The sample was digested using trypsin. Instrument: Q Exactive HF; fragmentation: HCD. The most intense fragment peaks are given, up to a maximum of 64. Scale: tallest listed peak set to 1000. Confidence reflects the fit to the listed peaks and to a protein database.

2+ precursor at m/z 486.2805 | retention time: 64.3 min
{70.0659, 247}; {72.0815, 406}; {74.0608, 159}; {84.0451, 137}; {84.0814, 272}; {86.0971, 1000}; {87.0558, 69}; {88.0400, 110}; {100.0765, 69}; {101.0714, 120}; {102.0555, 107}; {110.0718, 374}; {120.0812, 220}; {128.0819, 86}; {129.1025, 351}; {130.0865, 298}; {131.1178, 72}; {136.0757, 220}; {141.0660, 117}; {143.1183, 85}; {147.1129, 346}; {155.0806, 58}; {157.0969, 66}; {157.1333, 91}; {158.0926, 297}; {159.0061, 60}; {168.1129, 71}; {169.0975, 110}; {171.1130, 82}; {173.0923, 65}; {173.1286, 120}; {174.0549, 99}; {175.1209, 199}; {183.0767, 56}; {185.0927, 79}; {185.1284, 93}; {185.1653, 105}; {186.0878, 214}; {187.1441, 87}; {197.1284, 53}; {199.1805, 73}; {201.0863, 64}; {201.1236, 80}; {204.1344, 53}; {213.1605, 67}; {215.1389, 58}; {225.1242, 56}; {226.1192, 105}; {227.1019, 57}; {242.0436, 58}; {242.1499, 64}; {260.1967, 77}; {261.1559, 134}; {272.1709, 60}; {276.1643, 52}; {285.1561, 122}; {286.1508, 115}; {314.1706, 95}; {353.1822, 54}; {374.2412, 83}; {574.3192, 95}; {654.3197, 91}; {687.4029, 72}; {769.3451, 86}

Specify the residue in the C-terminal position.
Lysine (K)

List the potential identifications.
NAVIAELNK - 99%

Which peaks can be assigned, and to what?
86.0971 imm L/I, 72.0815 imm V, 129.1025 y_1-H2O, 147.1129 y_1, 130.0865 y_1-NH3, 158.0926 a_2, 84.0814 imm K-NH3, 186.0878 b_2, 84.0451 imm E-H2O, 261.1559 y_2, 285.1561 b_3, 102.0555 imm E, 574.3192 y_5, 314.1706 int(IAE), 374.2412 y_3, 687.4029 y_6, 87.0558 a_1

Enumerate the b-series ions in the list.
b2 and b3.

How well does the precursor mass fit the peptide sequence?
Since the calculated m/z is 486.2796, the error works out to +1.7 ppm.

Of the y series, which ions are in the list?
y1, y2, y3, y5 and y6.

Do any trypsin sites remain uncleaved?
No.